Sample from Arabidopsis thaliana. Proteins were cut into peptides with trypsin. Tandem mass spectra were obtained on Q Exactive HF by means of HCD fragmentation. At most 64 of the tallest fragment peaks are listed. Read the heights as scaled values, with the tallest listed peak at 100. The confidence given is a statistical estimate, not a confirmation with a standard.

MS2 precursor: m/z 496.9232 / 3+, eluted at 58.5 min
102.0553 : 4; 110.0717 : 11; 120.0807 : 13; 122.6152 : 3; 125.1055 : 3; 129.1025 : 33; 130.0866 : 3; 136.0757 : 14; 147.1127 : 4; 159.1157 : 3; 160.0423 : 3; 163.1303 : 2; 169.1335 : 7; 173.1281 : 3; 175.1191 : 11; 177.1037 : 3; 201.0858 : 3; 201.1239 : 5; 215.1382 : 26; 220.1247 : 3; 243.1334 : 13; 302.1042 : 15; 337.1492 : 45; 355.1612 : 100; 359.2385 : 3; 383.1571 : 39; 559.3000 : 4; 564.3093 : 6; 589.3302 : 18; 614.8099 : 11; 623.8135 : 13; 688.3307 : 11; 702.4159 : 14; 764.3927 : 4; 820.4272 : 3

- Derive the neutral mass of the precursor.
  1487.748 Da, from (m/z − 1.00728) × 3.

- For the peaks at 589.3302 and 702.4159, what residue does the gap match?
  That is a gap of 113.0857, so it matches leucine or isoleucine (L/I) (residue mass 113.0841).

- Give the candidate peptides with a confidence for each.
  LEEDGDKLTEALR - very strong, 99%

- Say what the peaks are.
  a_2 (215.1382), y_5 (589.3302), y_6 (702.4159), b_2 (243.1334), y_11²⁺ (623.8135), y_11-H2O²⁺ (614.8099), y_1 (175.1191), y_12²⁺ (688.3307), immonium E (102.0553), y_10²⁺ (559.3000), y_3 (359.2385)

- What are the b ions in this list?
  b2.

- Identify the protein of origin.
  peroxidase (AT9943_LOCUS19928, A0A7G2FAV7), residues 720 to 732 (shared; other genes: 1).